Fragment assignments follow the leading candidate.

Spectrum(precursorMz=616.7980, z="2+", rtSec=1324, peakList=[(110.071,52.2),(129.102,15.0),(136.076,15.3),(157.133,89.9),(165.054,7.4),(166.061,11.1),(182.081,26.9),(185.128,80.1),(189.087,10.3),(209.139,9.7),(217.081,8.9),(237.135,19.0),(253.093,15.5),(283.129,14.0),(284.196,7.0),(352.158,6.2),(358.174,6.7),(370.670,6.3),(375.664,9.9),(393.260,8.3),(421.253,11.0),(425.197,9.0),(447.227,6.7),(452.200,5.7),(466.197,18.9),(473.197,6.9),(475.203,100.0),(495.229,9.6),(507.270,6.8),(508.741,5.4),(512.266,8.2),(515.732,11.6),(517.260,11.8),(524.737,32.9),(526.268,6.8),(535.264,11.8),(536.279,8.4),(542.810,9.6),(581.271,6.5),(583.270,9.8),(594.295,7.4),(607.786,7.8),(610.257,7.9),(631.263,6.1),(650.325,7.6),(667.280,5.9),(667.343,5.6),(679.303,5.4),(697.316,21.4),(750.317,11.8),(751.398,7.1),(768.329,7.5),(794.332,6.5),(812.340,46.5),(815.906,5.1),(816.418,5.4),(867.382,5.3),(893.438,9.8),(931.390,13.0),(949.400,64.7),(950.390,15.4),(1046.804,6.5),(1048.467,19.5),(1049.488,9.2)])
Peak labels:
mz,ion
182.08,y1
283.13,y2
583.27,y5
697.32,y6
812.34,y7
949.40,y8
475.20,y8^2
1048.47,y9
524.74,y9^2
185.13,b2
284.20,b3
421.25,b4
536.28,b5
650.33,b6
893.44,b8
447.23,b8^2
679.30,y6-H2O
794.33,y7-H2O
931.39,y8-H2O
466.20,y8-H2O^2
515.73,y9-H2O^2
517.26,b10-H2O^2
157.13,a2
393.26,a4
209.14,int. VH-CO
237.14,int. VH
253.09,int. HD
352.16,int. VHD
358.17,int. DNK
473.20,int. DNKD
495.23,int. HDNK
110.07,imm(H)
136.08,imm(Y)
Best candidate: AIVHDNKDGTY (very strong, 99%)
Modified residues: none | Chemical formula: C53H81N15O19 | Precursor mass error: -1.5 ppm | From protein: Filamin-B (FLNB, O75369) | Species: Homo sapiens

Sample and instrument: Sample origin: Homo sapiens. The peptide ions were fragmented by HCD.